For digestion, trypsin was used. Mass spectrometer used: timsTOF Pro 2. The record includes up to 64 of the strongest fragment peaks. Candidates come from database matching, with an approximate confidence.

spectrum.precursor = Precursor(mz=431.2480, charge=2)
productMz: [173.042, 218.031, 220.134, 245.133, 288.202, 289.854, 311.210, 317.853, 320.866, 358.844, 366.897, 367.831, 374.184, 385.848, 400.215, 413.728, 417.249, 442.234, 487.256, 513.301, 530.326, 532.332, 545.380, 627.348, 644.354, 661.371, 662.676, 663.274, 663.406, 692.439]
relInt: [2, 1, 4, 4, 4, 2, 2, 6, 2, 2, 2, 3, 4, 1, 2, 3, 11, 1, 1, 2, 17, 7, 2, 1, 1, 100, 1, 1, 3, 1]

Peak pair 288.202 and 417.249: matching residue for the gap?
Taking the difference yields 129.047, in agreement with glutamate (E), residue mass 129.043.

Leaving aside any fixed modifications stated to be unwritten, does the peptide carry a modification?
No reportable modification.

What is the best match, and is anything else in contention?
SIMIEIR
How sure: 0.98

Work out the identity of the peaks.
245.133: int IM, 288.202: y2, 400.215: y3-NH3, 417.249: y3, 487.256: int IMIE, 513.301: y4-NH3, 530.326: y4, 644.354: y5-NH3, 661.371: y5